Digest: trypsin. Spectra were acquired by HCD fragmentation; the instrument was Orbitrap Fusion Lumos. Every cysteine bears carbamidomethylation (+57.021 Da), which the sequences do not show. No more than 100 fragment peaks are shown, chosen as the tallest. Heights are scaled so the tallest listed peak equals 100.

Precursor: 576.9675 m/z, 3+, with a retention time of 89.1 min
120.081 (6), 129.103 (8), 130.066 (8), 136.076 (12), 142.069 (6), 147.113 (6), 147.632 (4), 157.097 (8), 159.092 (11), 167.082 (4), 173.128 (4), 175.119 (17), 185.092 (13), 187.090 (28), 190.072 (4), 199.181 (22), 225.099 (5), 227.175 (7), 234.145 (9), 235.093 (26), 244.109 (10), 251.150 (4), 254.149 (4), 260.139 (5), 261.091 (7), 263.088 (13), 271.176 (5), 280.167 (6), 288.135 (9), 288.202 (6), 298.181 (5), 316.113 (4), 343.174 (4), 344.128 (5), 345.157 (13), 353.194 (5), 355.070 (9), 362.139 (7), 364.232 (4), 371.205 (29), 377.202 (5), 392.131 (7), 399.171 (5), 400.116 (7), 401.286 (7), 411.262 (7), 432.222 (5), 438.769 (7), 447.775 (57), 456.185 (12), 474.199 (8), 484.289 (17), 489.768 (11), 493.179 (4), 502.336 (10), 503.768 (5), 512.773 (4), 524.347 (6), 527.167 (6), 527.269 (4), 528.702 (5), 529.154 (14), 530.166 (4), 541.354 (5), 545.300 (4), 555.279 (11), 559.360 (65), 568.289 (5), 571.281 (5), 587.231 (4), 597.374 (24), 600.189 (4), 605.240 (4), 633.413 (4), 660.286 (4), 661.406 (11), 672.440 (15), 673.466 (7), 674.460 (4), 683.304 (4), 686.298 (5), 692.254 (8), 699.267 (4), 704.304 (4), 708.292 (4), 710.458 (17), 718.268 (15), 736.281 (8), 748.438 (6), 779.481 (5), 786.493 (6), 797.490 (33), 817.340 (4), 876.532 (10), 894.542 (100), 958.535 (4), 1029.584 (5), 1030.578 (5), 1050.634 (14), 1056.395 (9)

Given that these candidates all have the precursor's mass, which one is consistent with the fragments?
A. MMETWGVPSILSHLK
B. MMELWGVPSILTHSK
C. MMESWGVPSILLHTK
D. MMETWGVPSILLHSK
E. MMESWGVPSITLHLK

Which one? D, MMETWGVPSILLHSK.

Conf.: high
Peaks accounted for: 147.113 (y1 +K) | 234.145 (y2 +S) | 371.205 (y3 +H) | 484.289 (y4 +L) | 597.374 (y5 +L) | 710.458 (y6 +I) | 797.490 (y7 +S) | 894.542 (y8 +P) | 447.775 (y8²⁺) | 1050.634 (y10 +GV) | 263.088 (b2 +MM) | 392.131 (b3 +E) | 493.179 (b4 +T) | 736.281 (b6 +WG) | 129.103 (y1-H2O) | 353.194 (y3-H2O) | 779.481 (y7-H2O) | 876.532 (y8-H2O) | 438.769 (y8-H2O²⁺) | 718.268 (b6-H2O) | 817.340 (b7-H2O) | 235.093 (a2) | 157.097 (GV internal) | 167.082 (PS-H2O internal) | 185.092 (PS internal) | 199.181 (IL-CO internal) | 225.099 (HS internal) | 227.175 (IL internal) | 244.109 (WG internal) | 251.150 (LH internal) | 254.149 (GVP internal) | 260.139 (TW-CO internal) | 261.091 (ME internal) | 288.135 (TW internal) | 344.128 (MET-H2O internal) | 345.157 (TWG internal) | 362.139 (MET internal) | 411.262 (PSIL internal) | 474.199 (ETWG internal) | 524.347 (PSILL internal) | 661.406 (PSILLH internal) | 159.092 (imm W)